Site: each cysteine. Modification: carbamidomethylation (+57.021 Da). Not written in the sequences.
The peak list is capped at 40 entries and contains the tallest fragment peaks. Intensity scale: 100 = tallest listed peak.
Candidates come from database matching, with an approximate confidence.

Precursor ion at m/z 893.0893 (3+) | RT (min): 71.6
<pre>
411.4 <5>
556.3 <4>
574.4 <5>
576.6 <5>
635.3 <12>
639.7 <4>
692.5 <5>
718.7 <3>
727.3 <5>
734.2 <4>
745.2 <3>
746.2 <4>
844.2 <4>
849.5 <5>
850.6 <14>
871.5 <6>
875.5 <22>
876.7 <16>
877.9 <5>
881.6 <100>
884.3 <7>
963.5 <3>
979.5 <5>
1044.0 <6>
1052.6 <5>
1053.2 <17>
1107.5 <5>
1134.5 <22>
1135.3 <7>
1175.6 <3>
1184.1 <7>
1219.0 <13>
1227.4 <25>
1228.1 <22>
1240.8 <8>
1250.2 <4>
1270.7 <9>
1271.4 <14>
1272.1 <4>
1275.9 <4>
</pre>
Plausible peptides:
- HSSVYPTQEELEAVQNMVSHTER[Label:13C(6)] (firm)
Modified residues: a heavy SILAC label on R23
Formula: C106[13C]6H175N33O41S
Precursor error: -3.2 ppm
Explained intensity: 23%
Measured neutral mass: 2676.246 Da
Assigned peaks: y21++ (1227.4), y19++ or b20++ (1134.5), y5 (635.3), y22++ (1270.7), y18++ (1052.6), y9 (1107.5), b5 (574.4), y8 (979.5), b5-H2O (556.3), b17-H2O++ (963.5)

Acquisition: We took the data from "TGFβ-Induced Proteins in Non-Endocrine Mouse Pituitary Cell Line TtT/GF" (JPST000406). Organism(s): Mus musculus. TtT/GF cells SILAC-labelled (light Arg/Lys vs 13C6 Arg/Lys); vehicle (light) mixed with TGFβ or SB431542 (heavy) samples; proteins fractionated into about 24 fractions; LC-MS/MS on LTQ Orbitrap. Conditions of this sample: strain: TtT/GF; material: cultured cells; silac mix: vehicle (light) and TGFβ (heavy); fraction: fraction 5. Proteins were digested with trypsin. MS used: LTQ Orbitrap. MS2 resolution: low (0.5 m/z tolerance).